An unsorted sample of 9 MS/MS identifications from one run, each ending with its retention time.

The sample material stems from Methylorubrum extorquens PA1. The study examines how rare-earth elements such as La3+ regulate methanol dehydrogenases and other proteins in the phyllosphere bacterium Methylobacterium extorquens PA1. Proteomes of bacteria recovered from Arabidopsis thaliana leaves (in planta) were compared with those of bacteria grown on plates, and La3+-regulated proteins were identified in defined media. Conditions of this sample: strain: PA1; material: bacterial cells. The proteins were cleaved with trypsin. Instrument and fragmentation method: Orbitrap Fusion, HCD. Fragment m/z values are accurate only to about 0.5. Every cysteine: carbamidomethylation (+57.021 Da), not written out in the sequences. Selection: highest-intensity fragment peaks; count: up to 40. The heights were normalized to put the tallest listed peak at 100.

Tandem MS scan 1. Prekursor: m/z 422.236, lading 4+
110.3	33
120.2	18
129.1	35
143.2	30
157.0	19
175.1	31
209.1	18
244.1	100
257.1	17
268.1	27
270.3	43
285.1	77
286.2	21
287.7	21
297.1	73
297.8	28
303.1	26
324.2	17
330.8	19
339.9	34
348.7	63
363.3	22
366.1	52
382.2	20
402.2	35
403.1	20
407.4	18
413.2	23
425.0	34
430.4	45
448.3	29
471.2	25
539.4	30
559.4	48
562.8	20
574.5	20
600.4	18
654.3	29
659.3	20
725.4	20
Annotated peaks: imm. H 110.3; y1-H2O 157.0; y1 175.1; y4^2 270.3; y2-H2O 285.1; y2 303.1; b6^2 339.9; y6^2 363.3; y3 402.2; b8^2 425.0; y8^2 448.3; y4 539.4; b11^2 574.5; y5 654.3; y12^2 659.3; y6 725.4
Interpretation: LVRDHGLGLADHVQR
How sure: 99%
Eluted at 24.8 min

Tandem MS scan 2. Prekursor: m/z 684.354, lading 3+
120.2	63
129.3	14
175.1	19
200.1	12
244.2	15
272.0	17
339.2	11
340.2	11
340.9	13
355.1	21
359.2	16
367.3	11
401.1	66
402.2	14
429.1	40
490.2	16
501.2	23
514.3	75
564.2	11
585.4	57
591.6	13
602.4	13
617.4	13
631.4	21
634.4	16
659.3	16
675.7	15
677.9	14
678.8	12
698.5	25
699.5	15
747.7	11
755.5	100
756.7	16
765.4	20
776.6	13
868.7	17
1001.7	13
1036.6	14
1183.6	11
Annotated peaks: imm. F 120.2; y1 175.1; a2 200.1; b3 359.2; y3 401.1; y3 isotope 402.2; y4 514.3; y5 585.4; b6-NH3 617.4; b6 634.4; y6 698.5; y7 755.5; y7 isotope 756.7; b7 765.4; y8 868.7; b10 1036.6; b11 1183.6
Interpretation: QVMGFAMVGDFLGLALPER
How sure: 99%
Eluted at 109.0 min

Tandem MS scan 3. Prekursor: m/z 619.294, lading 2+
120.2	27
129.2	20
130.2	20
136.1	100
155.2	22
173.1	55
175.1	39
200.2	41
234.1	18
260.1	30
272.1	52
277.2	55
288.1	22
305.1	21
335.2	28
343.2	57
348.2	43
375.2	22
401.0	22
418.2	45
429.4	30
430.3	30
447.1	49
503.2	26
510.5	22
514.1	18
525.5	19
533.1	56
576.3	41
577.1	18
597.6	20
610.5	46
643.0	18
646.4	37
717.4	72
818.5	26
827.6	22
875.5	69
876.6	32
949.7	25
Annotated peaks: b2 129.2; imm. Y 136.1; y1 175.1; b3 200.2; a4 335.2; y8-H2O^2 401.0; y4 418.2; p-H2O^2 610.5; y6 646.4; y7 717.4; y8 818.5; y9 875.5; y9 isotope 876.6
Interpretation: AGAYGTALDAGDR
How sure: 99%
Eluted at 34.2 min

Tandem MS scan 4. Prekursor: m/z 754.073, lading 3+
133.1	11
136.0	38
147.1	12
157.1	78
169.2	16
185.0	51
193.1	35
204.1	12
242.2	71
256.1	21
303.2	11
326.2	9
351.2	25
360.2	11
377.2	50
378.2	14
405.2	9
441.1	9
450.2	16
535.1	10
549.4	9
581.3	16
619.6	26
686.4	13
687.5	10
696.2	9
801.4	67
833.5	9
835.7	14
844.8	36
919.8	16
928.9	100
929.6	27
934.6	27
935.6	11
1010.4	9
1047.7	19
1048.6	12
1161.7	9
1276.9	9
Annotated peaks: imm. Y 136.0; y1 147.1; a2 157.1; b2 185.0; y2 204.1; b3 242.2; y3 351.2; a4 377.2; b4 405.2; y4 450.2; y5 549.4; y17^3 619.6; y6 686.4; y12^2 696.2; y14^2 801.4; y7 833.5; y15^2 844.8; y17^2 928.9; y8 934.6; y8 isotope 935.6; y18^2 1010.4; y9 1047.7; y9 isotope 1048.6
Interpretation: AIGYPASPLDDLLTFHVVFGK
How sure: 99%
Eluted at 105.1 min

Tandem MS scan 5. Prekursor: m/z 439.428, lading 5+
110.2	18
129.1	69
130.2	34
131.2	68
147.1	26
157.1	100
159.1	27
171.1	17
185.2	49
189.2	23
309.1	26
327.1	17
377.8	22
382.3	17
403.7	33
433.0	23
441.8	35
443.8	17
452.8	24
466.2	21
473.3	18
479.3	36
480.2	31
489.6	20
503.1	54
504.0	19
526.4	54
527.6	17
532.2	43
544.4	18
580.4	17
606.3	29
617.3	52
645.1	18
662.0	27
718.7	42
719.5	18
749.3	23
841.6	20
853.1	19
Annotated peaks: imm. H 110.2; y1-H2O 129.1; y1 147.1; a2 157.1; b2 185.2; y5^2 309.1; y6^2 377.8; y10^3 403.7; y11^3 441.8; y12^3 479.3; y13^3 503.1; y9^2 or b16^3 526.4; y14^3 532.2; y5 617.3; y11^2 662.0; y12^2 718.7; y7 841.6
Interpretation: ALASEGASALDRPISHHMTTK
How sure: 99%
Eluted at 30.4 min

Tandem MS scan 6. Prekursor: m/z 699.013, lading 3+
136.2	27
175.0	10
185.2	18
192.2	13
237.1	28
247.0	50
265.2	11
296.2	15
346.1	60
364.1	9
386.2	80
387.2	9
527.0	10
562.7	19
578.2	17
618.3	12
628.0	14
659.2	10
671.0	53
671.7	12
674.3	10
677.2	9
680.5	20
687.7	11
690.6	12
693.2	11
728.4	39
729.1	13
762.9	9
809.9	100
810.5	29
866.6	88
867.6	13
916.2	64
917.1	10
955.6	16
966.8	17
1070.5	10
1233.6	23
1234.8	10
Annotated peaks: y1 175.0; a2 237.1; b2-H2O 247.0; b2 265.2; b3-H2O 346.1; b3 364.1; y3 386.2; y3 isotope 387.2; y9^2 or y14^3 578.2; y11^2 671.0; p-H2O^3 693.2; y12^2 728.4; y13^2 809.9; y14^2 866.6; y15^2 916.2; y16^2 966.8
Interpretation: YTVIYDANQEQIRDPNR
How sure: 99%
Eluted at 45.0 min

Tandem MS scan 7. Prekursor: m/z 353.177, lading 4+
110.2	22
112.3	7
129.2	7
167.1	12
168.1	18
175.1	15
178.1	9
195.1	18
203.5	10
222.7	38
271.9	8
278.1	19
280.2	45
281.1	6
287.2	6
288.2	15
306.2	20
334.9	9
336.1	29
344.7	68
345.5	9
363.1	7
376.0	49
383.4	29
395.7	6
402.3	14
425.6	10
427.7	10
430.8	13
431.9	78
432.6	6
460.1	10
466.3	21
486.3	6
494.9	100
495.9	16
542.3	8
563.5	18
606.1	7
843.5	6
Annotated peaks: imm. H 110.2; y1 175.1; y3^2 222.7; y4^2 280.2; y2 288.2; y5^2 344.7; y10^3 376.0; y6^2 402.3; y7^2 430.8; y8^2 466.3; y9^2 494.9; y4-NH3 542.3; y10^2 563.5; y7-NH3 843.5
Interpretation: VQGHGAGDEDRLR
How sure: 99%
Eluted at 8.7 min

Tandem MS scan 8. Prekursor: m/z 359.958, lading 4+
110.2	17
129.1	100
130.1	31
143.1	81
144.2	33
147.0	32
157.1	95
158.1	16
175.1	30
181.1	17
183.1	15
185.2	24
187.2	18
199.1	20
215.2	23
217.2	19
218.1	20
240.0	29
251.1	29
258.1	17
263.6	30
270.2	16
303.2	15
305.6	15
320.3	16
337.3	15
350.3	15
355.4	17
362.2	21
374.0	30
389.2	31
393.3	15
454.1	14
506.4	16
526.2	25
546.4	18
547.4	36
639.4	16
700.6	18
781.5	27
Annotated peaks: imm. H 110.2; y1-H2O 129.1; y1 147.0; a2 157.1; b2 185.2; y2-H2O 258.1; y4^2 263.6; b10^3 350.3; y3 389.2; y4 526.2; y5 639.4; y7 781.5
Interpretation: ALDEKVAALHLEK
How sure: 99%
Eluted at 38.0 min

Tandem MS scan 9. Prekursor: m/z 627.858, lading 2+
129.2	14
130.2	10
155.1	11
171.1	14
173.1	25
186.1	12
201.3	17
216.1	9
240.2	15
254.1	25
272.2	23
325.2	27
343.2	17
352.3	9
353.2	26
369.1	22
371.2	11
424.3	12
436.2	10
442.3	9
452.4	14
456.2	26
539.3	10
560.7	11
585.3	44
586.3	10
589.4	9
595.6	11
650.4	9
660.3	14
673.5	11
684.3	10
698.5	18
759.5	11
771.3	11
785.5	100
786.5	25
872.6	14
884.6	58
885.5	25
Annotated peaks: b2 171.1; y2 or b3 272.2; b4-H2O 353.2; b4 371.2; a5 442.3; b5-H2O 452.4; y4 456.2; b6-H2O 539.3; y5 585.3; y5 isotope 586.3; y6 698.5; y7 785.5; y7 isotope 786.5; y8 884.6; y8 isotope 885.5
Interpretation: LGTVVSIESPPR
How sure: 99%
Eluted at 50.3 min